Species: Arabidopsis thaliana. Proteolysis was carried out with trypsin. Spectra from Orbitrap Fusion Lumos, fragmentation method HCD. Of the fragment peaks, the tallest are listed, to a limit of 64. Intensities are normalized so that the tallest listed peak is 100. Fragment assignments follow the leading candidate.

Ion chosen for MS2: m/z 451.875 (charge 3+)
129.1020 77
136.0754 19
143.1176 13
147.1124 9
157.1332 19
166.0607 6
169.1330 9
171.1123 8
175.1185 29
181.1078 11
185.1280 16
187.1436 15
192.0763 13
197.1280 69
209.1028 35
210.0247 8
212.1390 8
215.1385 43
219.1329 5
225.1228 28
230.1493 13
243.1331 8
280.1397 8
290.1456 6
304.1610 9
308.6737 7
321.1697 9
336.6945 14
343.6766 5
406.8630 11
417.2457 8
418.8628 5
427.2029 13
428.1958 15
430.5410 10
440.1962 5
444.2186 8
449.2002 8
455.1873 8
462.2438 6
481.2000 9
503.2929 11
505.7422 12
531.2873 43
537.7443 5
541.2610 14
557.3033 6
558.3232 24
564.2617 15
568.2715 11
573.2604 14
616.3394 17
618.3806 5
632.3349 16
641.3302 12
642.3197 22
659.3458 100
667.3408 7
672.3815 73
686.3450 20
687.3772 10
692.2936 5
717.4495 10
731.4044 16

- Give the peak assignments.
  Y immonium 136.08
y1 175.12
a2 181.11
b2 209.10
b3 280.14
y2 290.15
y3 427.20
y10^3+ 428.20
precursor-64^3+ 430.54
y7-64^2+ 449.20
b5-18 462.24
y7^2+ 481.20
y8-64^2+ 505.74
y8^2+ 537.74
y9-64^2+ 541.26
y4 564.26
y9^2+ 573.26

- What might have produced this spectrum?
  AHALSYM[Oxidation]HHDR (confidence 99%)